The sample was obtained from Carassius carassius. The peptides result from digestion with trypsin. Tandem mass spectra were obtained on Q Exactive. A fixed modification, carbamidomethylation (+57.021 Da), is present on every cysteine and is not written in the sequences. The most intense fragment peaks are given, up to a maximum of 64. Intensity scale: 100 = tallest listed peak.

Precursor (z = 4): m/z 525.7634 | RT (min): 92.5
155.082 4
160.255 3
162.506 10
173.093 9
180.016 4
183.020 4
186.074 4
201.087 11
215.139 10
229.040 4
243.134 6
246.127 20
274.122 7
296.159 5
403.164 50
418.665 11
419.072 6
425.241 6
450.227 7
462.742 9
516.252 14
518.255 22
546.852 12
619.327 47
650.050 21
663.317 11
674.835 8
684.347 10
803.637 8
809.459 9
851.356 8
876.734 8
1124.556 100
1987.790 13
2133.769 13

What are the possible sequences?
{"CLELFAELAEDKENYKK": "firm, 99%"}

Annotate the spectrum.
int AE-CO (173.093), int AE (201.087), int LE-CO (215.139), int LE (243.134), a2 (246.127), b2 (274.122), b3 (403.164), y7++ (462.742), b4 (516.252), y8-H2O++ (518.255), y10++ (619.327), b5 (663.317), y11-H2O++ (674.835), y6 (809.459), y9 (1124.556)

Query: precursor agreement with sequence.
Theory gives m/z 525.7634; the error is then 0.0 ppm.

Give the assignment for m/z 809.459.
The ion observed at m/z 809.459 is y6. It represents the last 6 residues (KENYKK), charge 1+.

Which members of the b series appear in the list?
b2, b3, b4 and b5.